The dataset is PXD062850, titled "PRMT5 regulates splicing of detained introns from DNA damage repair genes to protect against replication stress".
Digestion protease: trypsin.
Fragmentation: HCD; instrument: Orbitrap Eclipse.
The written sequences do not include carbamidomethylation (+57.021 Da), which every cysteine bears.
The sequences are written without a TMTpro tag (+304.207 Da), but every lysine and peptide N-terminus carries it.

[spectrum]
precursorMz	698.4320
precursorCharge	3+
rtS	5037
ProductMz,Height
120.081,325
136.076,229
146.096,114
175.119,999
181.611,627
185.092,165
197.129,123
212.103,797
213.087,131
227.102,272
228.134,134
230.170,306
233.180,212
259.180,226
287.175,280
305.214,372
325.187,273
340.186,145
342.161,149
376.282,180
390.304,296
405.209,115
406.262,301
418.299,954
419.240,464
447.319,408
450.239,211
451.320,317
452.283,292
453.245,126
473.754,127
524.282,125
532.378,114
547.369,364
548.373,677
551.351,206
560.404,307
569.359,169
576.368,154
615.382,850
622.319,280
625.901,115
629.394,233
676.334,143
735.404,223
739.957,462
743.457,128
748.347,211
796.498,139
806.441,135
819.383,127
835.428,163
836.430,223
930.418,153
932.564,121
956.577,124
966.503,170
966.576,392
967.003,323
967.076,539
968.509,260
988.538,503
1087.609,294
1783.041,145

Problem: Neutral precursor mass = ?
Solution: 2092.274 Da, where the mass equals 3 times (m/z − 1.00728).

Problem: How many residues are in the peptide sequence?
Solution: Residue count: 13.

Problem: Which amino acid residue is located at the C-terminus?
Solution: That is arginine (R).

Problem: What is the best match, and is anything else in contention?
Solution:
1) TIGKEIIDLVLDR 99%

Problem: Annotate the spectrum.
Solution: 175.119 (y1); 305.214 (tag ion); 406.262 (b1); 548.373 (a3); 569.359 (b5++); 576.368 (b3); 615.382 (y5); 625.901 (b6++); 739.957 (b8++); 796.498 (b9++); 956.577 (y8)

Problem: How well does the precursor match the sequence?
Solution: The theoretical m/z is 698.4324, which gives an error of -0.5 ppm.

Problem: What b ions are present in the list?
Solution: b1, b3, b5, b6, b8 and b9.